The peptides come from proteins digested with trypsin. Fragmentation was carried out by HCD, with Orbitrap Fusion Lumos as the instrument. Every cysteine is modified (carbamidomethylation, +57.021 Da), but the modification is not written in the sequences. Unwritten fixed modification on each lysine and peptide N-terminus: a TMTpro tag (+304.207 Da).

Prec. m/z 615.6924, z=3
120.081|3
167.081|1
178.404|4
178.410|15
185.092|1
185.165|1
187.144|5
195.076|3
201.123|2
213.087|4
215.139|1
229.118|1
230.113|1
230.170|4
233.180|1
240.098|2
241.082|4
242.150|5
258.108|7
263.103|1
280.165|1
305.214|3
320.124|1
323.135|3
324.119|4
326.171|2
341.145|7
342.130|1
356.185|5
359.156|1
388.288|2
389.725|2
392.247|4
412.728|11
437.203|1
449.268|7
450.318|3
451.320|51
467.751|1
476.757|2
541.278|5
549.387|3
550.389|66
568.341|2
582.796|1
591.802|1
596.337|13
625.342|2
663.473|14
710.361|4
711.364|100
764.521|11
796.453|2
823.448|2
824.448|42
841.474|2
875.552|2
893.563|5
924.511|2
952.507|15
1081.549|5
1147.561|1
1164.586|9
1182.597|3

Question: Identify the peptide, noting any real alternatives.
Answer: SGFDLQETLVK [firm, 99%]

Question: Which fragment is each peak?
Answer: 711.36: b4+, 550.39: y2+, 451.32: y1+, 824.45: b5+, 952.51: b6+, 663.47: y3+, 596.34: b3+, 764.52: y4+, 1164.59: b8-H2O+, 258.11: int. QE, 449.27: b2+, 341.15: int. QET-H2O, 893.56: y5+, 1081.55: b7+, 242.15: int. LQ, 187.14: int. TL-CO, 392.25: b1+, 120.08: immonium F, 1182.60: b8+, 305.21: intact tag, 796.45: a5+, 568.34: a3+, 201.12: int. DL-CO, 240.10: int. QE-H2O, 924.51: a6+, 875.55: y5-H2O+, 215.14: int. TL, 230.11: int. QE-CO, 263.10: int. FD, 320.12: int. GFD, 229.12: int. DL, 359.16: int. QET

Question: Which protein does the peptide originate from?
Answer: T-complex protein 1 subunit zeta (CCT6A, P40227), residues 455 to 465.

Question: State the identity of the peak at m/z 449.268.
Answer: Identity of m/z 449.268: b2+ - the first 2 residues (SG), charge 1+.

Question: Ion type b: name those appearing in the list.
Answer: b1, b2, b3, b4, b5, b6, b7 and b8.

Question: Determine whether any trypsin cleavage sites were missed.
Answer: No site was missed.